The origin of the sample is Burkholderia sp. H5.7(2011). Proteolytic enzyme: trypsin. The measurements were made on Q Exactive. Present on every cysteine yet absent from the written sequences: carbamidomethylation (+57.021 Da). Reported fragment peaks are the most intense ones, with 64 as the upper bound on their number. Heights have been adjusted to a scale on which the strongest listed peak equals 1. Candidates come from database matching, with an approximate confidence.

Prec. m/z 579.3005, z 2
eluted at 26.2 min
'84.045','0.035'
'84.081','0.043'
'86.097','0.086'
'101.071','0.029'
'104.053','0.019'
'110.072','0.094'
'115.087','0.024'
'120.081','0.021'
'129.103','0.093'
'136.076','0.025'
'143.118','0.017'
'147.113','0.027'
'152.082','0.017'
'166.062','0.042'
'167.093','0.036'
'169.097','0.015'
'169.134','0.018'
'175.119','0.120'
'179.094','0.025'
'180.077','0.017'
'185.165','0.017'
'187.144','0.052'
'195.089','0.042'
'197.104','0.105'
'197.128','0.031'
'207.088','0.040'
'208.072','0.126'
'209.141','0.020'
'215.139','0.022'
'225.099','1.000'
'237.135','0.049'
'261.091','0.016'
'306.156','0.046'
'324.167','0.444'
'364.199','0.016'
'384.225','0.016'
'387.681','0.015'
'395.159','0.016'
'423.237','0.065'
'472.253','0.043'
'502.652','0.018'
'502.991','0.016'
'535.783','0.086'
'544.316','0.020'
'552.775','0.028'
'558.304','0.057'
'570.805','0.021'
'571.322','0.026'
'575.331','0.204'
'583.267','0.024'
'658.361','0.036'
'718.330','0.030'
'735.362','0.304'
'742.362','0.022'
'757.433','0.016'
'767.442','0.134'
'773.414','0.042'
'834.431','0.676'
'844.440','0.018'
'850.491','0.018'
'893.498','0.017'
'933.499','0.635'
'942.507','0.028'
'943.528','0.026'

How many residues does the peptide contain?
10 amino acid residues.

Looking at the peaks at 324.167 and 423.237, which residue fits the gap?
Taking the difference yields 99.070, in agreement with valine (V), residue mass 99.068.

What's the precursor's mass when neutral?
Take the m/z, subtract 1.00728, multiply what remains by 2, and you get 1156.586 Da.

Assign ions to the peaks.
mz,ion
175.119,y1
575.331,y5
735.362,y6
834.431,y7
933.499,y8
535.783,y9++
225.099,b2
324.167,b3
423.237,b4
583.267,b5
558.304,y5-NH3
718.330,y6-NH3
207.088,b2-H2O
306.156,b3-H2O
197.104,a2
209.141,int HV-CO
237.135,int HV
110.072,imm H
120.081,imm F

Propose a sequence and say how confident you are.
SHVVCPGFVR
Reliability: 99%

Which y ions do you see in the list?
y1, y5, y6, y7, y8 and y9.

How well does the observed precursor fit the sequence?
The expected m/z is 579.2979, making the error +4.6 ppm.